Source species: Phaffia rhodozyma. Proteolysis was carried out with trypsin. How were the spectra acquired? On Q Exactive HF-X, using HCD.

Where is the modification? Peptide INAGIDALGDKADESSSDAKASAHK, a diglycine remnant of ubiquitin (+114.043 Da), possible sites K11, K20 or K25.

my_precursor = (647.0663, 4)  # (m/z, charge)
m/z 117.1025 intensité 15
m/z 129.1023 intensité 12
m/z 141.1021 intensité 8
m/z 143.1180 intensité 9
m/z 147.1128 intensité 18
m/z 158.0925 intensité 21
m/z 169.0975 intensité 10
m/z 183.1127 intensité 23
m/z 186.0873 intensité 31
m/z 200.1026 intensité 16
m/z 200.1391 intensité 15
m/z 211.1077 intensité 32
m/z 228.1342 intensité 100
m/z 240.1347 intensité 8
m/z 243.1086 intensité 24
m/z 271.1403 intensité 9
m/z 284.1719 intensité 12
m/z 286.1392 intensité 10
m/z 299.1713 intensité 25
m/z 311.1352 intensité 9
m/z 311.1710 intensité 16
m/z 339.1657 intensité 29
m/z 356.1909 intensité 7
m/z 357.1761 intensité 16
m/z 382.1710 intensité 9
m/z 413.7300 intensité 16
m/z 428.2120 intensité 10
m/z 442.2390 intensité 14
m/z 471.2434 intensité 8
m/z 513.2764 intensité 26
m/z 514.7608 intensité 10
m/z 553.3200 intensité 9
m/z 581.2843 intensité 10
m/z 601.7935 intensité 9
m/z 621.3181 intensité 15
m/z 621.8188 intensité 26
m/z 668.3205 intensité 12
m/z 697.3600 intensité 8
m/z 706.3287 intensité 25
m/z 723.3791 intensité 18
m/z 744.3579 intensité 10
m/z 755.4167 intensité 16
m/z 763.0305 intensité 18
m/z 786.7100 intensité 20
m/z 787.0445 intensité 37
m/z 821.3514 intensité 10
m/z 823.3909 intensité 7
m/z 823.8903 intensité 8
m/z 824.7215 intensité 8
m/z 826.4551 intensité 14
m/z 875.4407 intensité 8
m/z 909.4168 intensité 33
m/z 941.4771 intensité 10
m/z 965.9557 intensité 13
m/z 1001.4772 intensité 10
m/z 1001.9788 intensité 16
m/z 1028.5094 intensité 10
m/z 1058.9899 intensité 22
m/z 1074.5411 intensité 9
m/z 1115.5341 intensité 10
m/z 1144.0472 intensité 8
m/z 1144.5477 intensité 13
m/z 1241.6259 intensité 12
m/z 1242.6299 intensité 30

The ion evidence from y1 at 147.1128, y4 at 442.2390 and y5 at 513.2764 matches a modified K20 and not a modification on K25. Checked against y7 2+ at 413.7300, y6 at 755.4167 and y7 at 826.4551: K20 fits, no fit for K11. Answer: K20 (INAGIDALGDKADESSSDAK[+114.0429]ASAHK).

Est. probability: 99%
Annotation: 228.1342 is b2, 787.0445 is y23 3+ isotope, 909.4168 is y17 2+, 211.1077 is b2-NH3, 186.0873 is int NA, 339.1657 is b4-NH3, 513.2764 is y5, 706.3287 is y20 3+, 299.1713 is b3, 243.1086 is int NAG, 1058.9899 is y20 2+, 158.0925 is int NA-CO, 786.7100 is y23 3+, 147.1128 is y1, 763.0305 is y22 3+, 357.1761 is int AGID, 1001.9788 is y19 2+ isotope, 755.4167 is y6, 413.7300 is y7 2+, 200.1391 is a2, 442.2390 is y4, 826.4551 is y7, 1144.5477 is y22 2+ isotope, 965.9557 is y18 2+, 129.1023 is y1-H2O, 284.1719 is y2, 1028.5094 is y9, 744.3579 is b22 3+, 1115.5341 is y10, 514.7608 is y9 2+, 941.4771 is y8, 286.1392 is int GID, 1001.4772 is y19 2+, 601.7935 is y11 2+, 824.7215 is y24 3+, 823.8903 is y15 2+ isotope, 471.2434 is y8 2+, 1144.0472 is y22 2+, 823.3909 is y15 2+, 356.1909 is b4